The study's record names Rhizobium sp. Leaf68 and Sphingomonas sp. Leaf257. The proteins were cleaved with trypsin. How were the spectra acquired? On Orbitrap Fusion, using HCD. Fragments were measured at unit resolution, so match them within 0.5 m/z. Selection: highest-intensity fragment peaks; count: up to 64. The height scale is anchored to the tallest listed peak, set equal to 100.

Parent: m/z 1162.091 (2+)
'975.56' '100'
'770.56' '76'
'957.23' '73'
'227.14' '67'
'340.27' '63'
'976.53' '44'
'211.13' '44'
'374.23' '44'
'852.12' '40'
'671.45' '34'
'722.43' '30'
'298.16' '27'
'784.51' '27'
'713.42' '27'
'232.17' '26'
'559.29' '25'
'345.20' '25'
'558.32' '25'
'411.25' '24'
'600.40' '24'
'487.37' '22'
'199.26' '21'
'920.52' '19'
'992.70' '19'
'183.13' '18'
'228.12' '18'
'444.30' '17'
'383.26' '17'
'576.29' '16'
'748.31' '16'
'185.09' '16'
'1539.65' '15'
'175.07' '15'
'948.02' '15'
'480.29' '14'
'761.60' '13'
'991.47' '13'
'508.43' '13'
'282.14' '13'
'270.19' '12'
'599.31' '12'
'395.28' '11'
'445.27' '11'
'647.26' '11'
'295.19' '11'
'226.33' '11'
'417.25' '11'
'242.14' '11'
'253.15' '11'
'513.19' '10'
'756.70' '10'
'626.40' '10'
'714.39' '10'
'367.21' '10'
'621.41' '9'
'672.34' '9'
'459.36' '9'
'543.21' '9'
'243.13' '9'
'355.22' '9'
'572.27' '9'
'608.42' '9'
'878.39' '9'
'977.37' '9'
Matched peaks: 175.07 y(1) | 576.29 y(5) | 647.26 y(6) | 748.31 y(7) | 920.52 y(9) | 991.47 y(10) | 1539.65 y(14) | 770.56 y(14)^2 | 852.12 y(15)^2 | 957.23 y(17)^2 | 227.14 b(2) | 340.27 b(3) | 411.25 b(4) | 508.43 b(5) | 621.41 b(6) | 784.51 b(7) | 558.32 y(5)-H2O | 559.29 y(5)-NH3 | 199.26 a(2) | 383.26 a(4) | 480.29 a(5) | 992.70 y(18)^2 or b(9)-NH3
Proposed peptide: ILLAPLYPQYC[Carbamidomethyl]AATTATANDR
Assignment confidence: confident
Chemical formula: C103H163N27O32S; Monoisotopic mass: 2322.1678 Da; Explained intensity: 44%; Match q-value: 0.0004